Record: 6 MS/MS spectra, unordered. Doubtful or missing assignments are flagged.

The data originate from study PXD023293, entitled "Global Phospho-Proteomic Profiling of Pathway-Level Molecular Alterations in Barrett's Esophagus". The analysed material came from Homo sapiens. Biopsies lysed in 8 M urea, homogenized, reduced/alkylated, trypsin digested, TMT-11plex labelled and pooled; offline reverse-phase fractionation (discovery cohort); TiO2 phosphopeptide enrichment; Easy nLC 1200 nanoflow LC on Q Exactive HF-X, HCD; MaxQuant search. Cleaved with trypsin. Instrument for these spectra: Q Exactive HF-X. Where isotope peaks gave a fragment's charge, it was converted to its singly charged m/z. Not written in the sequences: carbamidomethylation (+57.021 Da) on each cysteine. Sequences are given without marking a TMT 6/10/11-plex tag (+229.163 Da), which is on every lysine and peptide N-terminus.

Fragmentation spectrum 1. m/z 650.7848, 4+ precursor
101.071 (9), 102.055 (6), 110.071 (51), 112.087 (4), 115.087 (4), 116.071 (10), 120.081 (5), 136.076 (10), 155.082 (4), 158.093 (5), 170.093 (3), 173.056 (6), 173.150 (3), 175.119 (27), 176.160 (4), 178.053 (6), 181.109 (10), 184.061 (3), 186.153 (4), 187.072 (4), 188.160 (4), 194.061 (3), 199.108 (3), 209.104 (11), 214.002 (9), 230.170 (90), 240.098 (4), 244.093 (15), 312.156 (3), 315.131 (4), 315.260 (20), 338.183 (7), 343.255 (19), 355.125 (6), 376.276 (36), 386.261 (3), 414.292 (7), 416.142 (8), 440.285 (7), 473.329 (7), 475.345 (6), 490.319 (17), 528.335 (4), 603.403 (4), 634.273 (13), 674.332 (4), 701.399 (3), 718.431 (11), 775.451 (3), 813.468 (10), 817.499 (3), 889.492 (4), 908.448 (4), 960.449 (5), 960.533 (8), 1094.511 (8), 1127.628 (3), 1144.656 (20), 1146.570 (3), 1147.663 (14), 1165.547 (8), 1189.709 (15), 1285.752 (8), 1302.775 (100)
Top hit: no peptide assigned

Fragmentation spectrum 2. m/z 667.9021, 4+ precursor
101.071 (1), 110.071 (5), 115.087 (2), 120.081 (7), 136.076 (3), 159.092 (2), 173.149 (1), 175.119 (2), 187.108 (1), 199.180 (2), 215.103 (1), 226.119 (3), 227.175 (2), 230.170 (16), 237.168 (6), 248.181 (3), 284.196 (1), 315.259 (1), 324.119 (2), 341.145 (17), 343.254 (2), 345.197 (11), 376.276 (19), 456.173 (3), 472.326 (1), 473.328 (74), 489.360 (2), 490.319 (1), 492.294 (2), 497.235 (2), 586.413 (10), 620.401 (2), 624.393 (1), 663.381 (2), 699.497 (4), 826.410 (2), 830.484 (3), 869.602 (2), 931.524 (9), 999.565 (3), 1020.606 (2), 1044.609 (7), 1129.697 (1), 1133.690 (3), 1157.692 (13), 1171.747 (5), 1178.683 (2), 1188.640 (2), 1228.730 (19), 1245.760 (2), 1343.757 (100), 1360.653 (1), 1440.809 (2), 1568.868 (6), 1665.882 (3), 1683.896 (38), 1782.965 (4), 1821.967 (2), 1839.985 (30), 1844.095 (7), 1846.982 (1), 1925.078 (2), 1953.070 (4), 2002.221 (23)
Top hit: no peptide assigned

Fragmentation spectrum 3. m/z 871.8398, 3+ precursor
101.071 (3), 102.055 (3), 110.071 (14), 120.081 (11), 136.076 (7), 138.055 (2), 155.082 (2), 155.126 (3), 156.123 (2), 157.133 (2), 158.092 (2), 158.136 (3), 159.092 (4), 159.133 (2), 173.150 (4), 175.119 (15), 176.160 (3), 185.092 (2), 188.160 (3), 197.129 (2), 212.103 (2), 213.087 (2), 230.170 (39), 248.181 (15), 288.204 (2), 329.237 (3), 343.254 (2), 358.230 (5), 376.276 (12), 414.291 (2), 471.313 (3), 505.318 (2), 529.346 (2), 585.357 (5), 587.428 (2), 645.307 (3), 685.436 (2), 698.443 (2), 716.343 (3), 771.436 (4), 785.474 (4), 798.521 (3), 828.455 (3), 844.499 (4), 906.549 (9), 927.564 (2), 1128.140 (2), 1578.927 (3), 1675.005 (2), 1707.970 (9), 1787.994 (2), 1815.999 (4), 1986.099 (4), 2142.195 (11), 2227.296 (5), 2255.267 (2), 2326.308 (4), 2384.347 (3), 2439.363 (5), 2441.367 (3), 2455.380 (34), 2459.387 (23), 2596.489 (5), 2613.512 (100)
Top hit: no confident match

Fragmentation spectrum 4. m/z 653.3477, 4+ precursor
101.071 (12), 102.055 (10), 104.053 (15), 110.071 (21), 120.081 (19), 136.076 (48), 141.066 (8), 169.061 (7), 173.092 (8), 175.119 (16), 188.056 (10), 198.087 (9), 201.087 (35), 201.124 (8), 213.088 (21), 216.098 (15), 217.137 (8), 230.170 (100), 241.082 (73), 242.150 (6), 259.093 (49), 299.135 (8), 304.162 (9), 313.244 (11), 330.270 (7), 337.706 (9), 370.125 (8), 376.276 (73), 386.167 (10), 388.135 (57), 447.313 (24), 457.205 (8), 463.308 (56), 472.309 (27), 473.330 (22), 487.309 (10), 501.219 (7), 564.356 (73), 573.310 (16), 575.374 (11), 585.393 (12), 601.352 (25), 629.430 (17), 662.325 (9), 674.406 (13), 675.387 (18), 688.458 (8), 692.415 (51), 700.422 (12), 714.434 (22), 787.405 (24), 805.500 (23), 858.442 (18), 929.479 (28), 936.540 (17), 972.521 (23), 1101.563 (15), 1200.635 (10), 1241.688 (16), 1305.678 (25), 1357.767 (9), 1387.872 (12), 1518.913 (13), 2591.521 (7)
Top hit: unknown

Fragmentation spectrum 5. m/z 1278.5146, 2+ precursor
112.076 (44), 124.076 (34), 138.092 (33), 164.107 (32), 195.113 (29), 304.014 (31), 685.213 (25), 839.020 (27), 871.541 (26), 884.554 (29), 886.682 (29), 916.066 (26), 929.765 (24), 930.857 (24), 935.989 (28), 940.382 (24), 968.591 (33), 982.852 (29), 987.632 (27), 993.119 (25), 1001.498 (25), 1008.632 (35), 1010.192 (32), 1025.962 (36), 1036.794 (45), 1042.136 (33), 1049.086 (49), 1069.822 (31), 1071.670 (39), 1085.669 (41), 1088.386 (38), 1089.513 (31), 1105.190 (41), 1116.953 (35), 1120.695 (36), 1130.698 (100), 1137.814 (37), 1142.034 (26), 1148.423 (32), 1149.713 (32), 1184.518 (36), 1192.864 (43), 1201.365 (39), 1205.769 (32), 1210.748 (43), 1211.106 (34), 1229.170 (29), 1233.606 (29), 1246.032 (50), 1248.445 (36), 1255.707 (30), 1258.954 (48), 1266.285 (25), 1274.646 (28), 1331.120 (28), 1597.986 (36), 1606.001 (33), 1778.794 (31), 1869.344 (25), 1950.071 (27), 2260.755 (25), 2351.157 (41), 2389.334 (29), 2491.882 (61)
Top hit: no confident match

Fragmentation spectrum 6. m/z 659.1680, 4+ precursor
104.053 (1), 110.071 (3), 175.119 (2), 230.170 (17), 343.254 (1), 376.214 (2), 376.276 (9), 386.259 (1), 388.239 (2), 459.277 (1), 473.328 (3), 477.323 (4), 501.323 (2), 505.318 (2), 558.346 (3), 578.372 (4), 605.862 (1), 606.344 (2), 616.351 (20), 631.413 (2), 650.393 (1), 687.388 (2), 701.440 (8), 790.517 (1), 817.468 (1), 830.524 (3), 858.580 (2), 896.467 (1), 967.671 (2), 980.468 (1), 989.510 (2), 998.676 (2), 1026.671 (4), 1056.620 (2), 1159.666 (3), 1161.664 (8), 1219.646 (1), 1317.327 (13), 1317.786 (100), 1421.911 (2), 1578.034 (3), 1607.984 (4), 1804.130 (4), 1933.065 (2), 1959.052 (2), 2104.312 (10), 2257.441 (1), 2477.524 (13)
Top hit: no reliable match